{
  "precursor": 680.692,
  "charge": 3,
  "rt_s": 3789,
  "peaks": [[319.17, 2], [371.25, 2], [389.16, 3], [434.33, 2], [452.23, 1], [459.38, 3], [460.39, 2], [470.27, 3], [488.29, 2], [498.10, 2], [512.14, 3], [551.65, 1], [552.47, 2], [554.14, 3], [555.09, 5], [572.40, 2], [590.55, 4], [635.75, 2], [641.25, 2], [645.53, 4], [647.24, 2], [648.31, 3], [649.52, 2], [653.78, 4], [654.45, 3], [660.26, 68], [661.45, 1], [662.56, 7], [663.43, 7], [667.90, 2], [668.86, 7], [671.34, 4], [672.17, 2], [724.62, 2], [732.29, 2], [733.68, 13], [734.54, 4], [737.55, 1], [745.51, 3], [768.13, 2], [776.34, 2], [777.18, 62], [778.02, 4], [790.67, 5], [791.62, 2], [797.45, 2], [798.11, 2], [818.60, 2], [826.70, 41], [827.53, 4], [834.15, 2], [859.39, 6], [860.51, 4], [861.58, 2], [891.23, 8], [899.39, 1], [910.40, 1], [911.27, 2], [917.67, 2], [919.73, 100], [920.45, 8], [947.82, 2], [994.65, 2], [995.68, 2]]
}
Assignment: TTGEVSLPINASFDKVFSK [probable, 90%]
Modified residues: none
Monoisotopic mass: 2039.0575 Da
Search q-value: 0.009
Order not shown by the fragments: L7-K19
Marked peaks: [(733.68, "y13++"), (777.18, "y14++"), (826.70, "y15++"), (891.23, "y16++"), (919.73, "y17++"), (389.16, "b4+"), (488.29, "b5+"), (660.26, "a7+")]

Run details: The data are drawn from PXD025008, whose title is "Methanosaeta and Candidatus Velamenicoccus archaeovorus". Sample conditions: run type: fraction series; organism: Methanosaeta and Candidatus Velamenicoccus archaeovorus (enrichment culture); material: cells; medium: methanogenic medium with limonene as carbon source; extract: 10 000 S pellet (10kS cells); fraction: gel slice 01. Digestion protease: trypsin. Acquisition details: instrument LTQ Orbitrap Velos, fragmentation CID. MS2 resolution: low (0.5 m/z tolerance).